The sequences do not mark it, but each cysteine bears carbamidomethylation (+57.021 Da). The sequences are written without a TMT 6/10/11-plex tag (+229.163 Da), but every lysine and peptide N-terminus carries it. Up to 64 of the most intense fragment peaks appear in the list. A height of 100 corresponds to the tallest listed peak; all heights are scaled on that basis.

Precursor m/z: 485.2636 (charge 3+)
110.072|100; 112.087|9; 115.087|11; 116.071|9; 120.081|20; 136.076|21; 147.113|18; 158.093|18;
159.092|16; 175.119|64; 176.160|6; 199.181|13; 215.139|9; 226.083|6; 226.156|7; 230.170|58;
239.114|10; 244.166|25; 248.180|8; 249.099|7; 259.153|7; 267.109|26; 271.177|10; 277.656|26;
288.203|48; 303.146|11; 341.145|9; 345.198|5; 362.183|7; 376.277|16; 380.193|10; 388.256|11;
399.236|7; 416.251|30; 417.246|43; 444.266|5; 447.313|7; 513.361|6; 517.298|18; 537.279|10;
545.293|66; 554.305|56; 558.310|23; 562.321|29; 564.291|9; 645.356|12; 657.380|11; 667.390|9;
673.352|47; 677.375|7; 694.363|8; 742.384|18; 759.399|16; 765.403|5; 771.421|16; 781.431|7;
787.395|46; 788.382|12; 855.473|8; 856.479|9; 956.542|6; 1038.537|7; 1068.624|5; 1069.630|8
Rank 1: WEQNIHELR
Posterior probability: 99%
PTMs: only the fixed ones; Chemical formula: C62[13C]4H101N18[15N]O18; Theoretical neutral mass: 1452.7677 Da; Precursor error: +0.9 ppm; Bond coverage: 8 of 8; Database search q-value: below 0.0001; Precursor neutral mass: 1452.769 Da
Labelled peaks: 175.119 (y1), 288.203 (y2), 417.246 (y3), 554.305 (y4), 277.656 (y4++), 667.390 (y5), 781.431 (y6), 1038.537 (y8), 416.251 (b1), 545.293 (b2), 673.352 (b3), 787.395 (b4), 158.093 (y1-NH3), 271.177 (y2-NH3), 399.236 (y3-H2O), 537.279 (y4-NH3), 388.256 (a1), 517.298 (a2), 645.356 (a3), 759.399 (a4), 239.114 (int HE-CO), 249.099 (int HE-H2O), 267.109 (int HE), 362.183 (int IHE-H2O), 380.193 (int IHE), 110.072 (immonium H), 112.087 (immonium R-NH3), 159.092 (immonium W), 230.170 (cleaved tag)

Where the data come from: Derived from Drosophila melanogaster. Sample details: extract: iPOND streptavidin pull-down of EdU-labelled nascent chromatin; multiplexed conditions: EdU pulse and thymidine chase replicates. Cleavage enzyme: trypsin. The spectra were recorded with HCD fragmentation.